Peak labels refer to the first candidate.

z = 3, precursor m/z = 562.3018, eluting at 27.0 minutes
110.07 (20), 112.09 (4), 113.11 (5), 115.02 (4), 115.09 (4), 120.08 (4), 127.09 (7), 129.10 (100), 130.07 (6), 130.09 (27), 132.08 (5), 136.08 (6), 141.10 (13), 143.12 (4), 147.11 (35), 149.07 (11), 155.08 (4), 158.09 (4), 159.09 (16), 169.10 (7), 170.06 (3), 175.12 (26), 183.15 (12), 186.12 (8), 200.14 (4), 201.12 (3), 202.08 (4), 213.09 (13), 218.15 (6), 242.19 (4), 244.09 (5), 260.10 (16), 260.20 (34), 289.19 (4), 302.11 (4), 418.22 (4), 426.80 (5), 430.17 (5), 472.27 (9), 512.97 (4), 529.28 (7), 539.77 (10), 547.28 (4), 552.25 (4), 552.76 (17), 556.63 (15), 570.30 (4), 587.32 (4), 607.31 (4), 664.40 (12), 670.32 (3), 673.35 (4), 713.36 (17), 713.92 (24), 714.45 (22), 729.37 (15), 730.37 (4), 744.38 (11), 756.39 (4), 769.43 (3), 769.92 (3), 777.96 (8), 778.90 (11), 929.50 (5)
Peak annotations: 147.11 [y1 +K]; 260.20 [y2 +L]; 472.27 [y4 +PD]; 673.35 [y6 +SN]; 744.38 [y7 +A]; 929.50 [y8 +K(+57.02)]; 729.37 [y12^2+]; 778.90 [y13^2+ +V]; 529.28 [b4]; 756.39 [b6 +QV]; 607.31 [b10^2+]; 713.36 [b12^2+ +PD]; 129.10 [y1-H2O]; 130.09 [y1-NH3]; 242.19 [y2-H2O]; 570.30 [y10-NH3^2+]; 556.63 [precursor-NH3^3+]; 430.17 [int. WDQ]; 159.09 [imm W]
Best candidate: KVWDQVK(+57.02)ASNPDLK, probability 0.90
Mods: carbamidomethylation on K7 | Molecular formula: C75H121N21O23 | Theoretical neutral mass: 1683.8944 Da | Bonds covered: 9 of 13 | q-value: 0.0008 | Species: Homo sapiens | Measured neutral mass: 1683.884 Da

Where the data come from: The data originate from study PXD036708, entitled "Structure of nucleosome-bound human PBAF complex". The sample originates from Homo sapiens. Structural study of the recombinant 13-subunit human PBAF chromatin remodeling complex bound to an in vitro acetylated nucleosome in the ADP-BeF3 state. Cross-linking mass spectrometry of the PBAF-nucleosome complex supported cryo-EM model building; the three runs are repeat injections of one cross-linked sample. Conditions of this sample: strain: Expi293F; material: purified recombinant PBAF complex bound to acetylated nucleosome; treatment: DSS cross-linking with ADP-BeF3. The protein sample was treated with trypsin for digestion. Measured on Q Exactive (HCD).